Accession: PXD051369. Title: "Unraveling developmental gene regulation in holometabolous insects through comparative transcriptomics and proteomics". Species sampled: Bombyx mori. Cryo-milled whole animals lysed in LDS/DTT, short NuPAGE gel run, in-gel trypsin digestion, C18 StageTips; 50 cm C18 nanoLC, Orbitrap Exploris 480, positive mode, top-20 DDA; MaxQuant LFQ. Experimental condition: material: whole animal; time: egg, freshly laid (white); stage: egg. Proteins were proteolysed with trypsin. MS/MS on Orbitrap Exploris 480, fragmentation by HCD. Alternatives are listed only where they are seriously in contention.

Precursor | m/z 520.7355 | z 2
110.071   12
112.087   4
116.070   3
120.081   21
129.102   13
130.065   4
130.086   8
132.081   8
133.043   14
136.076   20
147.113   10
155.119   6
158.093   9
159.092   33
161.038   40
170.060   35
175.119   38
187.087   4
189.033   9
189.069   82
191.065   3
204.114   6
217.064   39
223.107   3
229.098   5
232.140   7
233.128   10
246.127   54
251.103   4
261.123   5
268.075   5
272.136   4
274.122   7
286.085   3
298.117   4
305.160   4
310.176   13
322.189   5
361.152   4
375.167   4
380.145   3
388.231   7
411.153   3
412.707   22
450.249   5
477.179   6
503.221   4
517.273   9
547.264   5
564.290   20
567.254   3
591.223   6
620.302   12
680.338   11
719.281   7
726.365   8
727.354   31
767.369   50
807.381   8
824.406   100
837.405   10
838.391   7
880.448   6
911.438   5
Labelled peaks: 175.119 [y(1) +R] | 322.189 [y(2) +F] | 450.249 [y(3) +Q] | 564.290 [y(4) +N] | 727.354 [y(5) +Y] | 824.406 [y(6) +P] | 412.707 [y(6)^2] | 217.064 [b(2) +M(+15.99)S(-18.01)] | 477.179 [b(4) +PY] | 591.223 [b(5) +N] | 719.281 [b(6) +Q] | 158.093 [y(1)-NH3] | 305.160 [y(2)-NH3] | 547.264 [y(4)-NH3] | 807.381 [y(6)-NH3] | 189.069 [a(2)] | 233.128 [internal-PY-CO] | 261.123 [internal-PY] | 375.167 [internal-PYN] | 112.087 [immonium R-NH3] | 120.081 [immonium F] | 136.076 [immonium Y]
Best hit: M(+15.99)S(-18.01)PYNQFR - 90%
PTMs: oxidation on M1 and dehydration on S2 | Theoretical neutral mass: 1039.4546 Da | Mass error: +1.8 ppm | Explained intensity: 49% | Bonds covered: 6 of 7 | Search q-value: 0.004 | Taxon: Bombyx mori | Precursor neutral mass: 1039.456 Da | Order not shown by the fragments: M1-S2